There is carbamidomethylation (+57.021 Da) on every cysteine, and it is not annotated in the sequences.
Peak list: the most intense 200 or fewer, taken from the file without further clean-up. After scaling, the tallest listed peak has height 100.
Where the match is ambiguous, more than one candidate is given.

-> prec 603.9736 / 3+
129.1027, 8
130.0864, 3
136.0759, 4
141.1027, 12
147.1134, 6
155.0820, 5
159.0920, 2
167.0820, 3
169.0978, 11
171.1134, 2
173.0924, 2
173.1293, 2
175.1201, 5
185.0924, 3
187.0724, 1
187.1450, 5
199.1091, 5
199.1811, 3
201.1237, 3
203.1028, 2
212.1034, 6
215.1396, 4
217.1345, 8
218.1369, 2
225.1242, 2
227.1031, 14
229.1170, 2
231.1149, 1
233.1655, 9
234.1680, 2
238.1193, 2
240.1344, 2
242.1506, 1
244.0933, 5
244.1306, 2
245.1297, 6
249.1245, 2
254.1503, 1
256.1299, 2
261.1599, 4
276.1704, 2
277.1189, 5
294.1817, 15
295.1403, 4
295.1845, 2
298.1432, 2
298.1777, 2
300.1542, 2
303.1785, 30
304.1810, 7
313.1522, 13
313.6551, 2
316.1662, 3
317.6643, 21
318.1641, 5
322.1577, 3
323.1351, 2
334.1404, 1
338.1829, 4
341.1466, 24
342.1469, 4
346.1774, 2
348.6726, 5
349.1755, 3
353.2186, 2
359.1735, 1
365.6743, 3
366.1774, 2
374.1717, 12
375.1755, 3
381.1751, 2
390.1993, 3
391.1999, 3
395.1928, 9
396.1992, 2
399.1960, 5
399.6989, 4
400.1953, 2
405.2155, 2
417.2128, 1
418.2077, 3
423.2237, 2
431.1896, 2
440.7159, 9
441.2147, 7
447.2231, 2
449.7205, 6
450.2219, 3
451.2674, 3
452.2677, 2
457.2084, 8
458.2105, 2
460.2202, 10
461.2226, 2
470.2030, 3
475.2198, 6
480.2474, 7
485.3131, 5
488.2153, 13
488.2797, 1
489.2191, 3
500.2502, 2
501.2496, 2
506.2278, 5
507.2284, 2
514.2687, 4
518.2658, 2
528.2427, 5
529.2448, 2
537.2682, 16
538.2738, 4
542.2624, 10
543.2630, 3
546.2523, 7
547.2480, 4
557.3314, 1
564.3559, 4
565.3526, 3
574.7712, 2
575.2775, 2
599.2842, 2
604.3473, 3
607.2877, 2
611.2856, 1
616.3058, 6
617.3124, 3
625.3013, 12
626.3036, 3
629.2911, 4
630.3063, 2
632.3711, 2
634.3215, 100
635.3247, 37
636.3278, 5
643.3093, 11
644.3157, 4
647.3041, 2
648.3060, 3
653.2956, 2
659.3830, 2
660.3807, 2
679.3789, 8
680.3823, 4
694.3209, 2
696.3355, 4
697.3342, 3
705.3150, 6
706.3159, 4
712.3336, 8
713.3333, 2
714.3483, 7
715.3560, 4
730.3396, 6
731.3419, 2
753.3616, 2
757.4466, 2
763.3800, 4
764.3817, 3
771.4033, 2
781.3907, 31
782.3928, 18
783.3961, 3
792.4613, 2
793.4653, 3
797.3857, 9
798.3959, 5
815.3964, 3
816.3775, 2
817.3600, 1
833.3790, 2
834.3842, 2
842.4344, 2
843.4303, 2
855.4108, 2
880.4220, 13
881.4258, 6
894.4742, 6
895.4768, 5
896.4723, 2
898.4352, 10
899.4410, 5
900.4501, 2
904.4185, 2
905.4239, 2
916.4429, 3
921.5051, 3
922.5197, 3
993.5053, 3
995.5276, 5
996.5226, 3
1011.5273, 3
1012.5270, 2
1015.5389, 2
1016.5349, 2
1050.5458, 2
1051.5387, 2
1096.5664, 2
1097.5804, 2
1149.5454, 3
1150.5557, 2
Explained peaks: 147.1134 y1 | 294.1817 y2 | 423.2237 y3 | 480.2474 y4 | 537.2682 y5 | 634.3215 y6 | 317.6643 y6++ | 781.3907 y7 | 391.1999 y7++ | 894.4742 y8 | 995.5276 y9 | 1096.5664 y10 | 169.0978 b2 | 395.1928 b4 | 542.2624 b5 | 643.3093 b6 | 714.3483 b7 | 815.3964 b8 | 916.4429 b9 | 129.1027 y1-H2O | 130.0864 y1-NH3 | 276.1704 y2-H2O | 405.2155 y3-H2O | 616.3058 y6-H2O | 763.3800 y7-H2O | 625.3013 b6-H2O | 696.3355 b7-H2O | 797.3857 b8-H2O | 898.4352 b9-H2O | 141.1027 a2 | 514.2687 a5 | 155.0820 internal PG | 173.0924 internal TA | 185.0924 internal TT-H2O | 187.0724 internal GE | 187.1450 internal TL-CO | 199.1091 internal PE-CO | 203.1028 internal TT | 212.1034 internal PGG | 215.1396 internal TL | 217.1345 internal FP-CO | 227.1031 internal PE | 231.1149 internal FT-H2O | 233.1655 internal LF-CO | 244.0933 internal GGE | 245.1297 internal FP | 249.1245 internal FT | 261.1599 internal LF | 277.1189 internal EF | 298.1432 internal APE | 334.1404 internal GEF | 341.1466 internal PGGE | 359.1735 internal FPGG | 374.1717 internal PEF | 475.2198 internal PEFT | 488.2153 internal PGGEF | 647.3041 internal PEFTAT | 218.1369 internal FP-CO isotope | 234.1680 internal LF-CO isotope | 295.1845 y2 isotope | 318.1641 y6++ isotope | 342.1469 internal PGGE isotope | 375.1755 internal PEF isotope | 396.1992 b4 isotope | 489.2191 internal PGGEF isotope | 538.2738 y5 isotope | 543.2630 b5 isotope | 617.3124 y6-H2O isotope | 626.3036 b6-H2O isotope | 635.3247 y6 isotope | 636.3278 y6 2nd isotope | 644.3157 b6 isotope | 697.3342 b7-H2O isotope | 715.3560 b7 isotope | 764.3817 y7-H2O isotope | 782.3928 y7 isotope | 783.3961 y7 2nd isotope | 798.3959 b8-H2O isotope | 895.4768 y8 isotope | 896.4723 y8 2nd isotope | 899.4410 b9-H2O isotope | 900.4501 b9-H2O 2nd isotope | 996.5226 y9 isotope
Top candidate: PAPEFTATTLFPGGEFK
Reliability: confident
Also possible: n/a
Formula: C86H124N18O25 | Precursor mass error: +0.3 ppm | Share of listed intensity explained: 62% | Cleavages seen: 14 of 16 | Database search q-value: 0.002 | From protein: thioredoxin-dependent peroxiredoxin (FUG_LOCUS133070, A0A2H3GUK9) | Residues: 9-25 | Species: Gibberella zeae | Residues whose order the peaks leave open: P1-A2, P3-E4

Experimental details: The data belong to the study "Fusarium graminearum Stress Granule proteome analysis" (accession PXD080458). Sample source (organism): Fusarium graminearum. The digestion used trypsin. Instrument | Q Exactive.